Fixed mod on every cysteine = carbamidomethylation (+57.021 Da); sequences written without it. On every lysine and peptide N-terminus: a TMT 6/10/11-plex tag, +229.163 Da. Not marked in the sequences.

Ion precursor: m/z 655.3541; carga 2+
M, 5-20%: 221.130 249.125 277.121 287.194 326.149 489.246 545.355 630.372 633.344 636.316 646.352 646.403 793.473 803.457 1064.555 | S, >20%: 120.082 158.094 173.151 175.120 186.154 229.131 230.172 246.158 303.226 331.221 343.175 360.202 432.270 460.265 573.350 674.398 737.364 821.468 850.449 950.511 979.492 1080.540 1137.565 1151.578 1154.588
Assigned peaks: 120.08 (immonium F), 158.09 (y1-NH3), 175.12 (y1), 221.13 (internal-TF-CO), 229.13 (y2-NH3), 230.17 (whole tag), 246.16 (y2), 249.13 (internal-TF), 277.12 (internal-FE), 303.23 (a1), 331.22 (b1), 343.18 (y3-NH3), 360.20 (y3), 432.27 (a2), 460.27 (b2), 489.25 (y4), 545.36 (a3), 573.35 (b3), 636.32 (y5), 646.35 (parent-H2O(2+)), 646.40 (a4), 674.40 (b4), 737.36 (y6), 793.47 (a5), 803.46 (b5-H2O), 821.47 (b5), 850.45 (y7), 950.51 (b6), 979.49 (y8), 1064.56 (b7)
Putative peptide: TELTFENAR (near certain)
Molecular formula: C54[13C]4H93N14[15N]O19
Theoretical neutral mass: 1308.6877 Da
Mass error: +4.6 ppm
Bond coverage: 8 of 8
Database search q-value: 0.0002
Protein match: CO-methylating acetyl-CoA synthase (Dhaf_2797, B8FXA2)
Taxon: Desulfitobacterium hafniense
Precursor neutral mass: 1308.694 Da
Residues the ladder does not order: none

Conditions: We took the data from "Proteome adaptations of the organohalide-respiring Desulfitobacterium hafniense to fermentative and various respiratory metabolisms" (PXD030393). The sample originates from Desulfitobacterium hafniense DCB-2. Proteins were cut into peptides with trypsin. These are HCD spectra acquired on Orbitrap Fusion Lumos.